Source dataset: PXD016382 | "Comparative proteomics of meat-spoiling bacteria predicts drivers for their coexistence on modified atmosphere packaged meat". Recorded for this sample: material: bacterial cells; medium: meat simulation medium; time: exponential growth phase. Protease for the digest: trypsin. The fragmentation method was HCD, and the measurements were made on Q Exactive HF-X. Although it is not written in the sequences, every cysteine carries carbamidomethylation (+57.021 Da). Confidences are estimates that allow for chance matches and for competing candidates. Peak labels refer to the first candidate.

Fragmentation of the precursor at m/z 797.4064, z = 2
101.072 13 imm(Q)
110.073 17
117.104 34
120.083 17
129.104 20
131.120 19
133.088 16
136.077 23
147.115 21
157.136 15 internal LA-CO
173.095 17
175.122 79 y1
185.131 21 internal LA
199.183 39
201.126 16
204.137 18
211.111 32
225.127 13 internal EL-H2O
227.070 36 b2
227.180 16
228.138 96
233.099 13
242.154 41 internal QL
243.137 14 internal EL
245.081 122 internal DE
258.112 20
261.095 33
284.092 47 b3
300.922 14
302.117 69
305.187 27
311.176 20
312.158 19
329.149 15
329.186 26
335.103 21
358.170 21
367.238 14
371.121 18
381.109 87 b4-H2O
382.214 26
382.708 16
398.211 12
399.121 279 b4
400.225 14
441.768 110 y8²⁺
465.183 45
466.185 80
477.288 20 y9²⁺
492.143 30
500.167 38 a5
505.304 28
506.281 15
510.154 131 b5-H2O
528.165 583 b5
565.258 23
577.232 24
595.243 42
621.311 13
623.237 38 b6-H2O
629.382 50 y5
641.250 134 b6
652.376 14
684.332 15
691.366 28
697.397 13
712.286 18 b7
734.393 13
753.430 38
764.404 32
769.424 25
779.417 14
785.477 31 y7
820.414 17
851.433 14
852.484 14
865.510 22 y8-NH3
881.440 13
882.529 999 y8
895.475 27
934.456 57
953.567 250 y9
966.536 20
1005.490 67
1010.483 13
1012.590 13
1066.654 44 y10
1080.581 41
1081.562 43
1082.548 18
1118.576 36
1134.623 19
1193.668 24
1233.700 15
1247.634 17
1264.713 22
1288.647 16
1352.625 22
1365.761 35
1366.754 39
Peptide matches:
* EN[Ammonia-loss]GDELAPGVNQLVR (prob. 0.70)
Observed mass: 1592.798 Da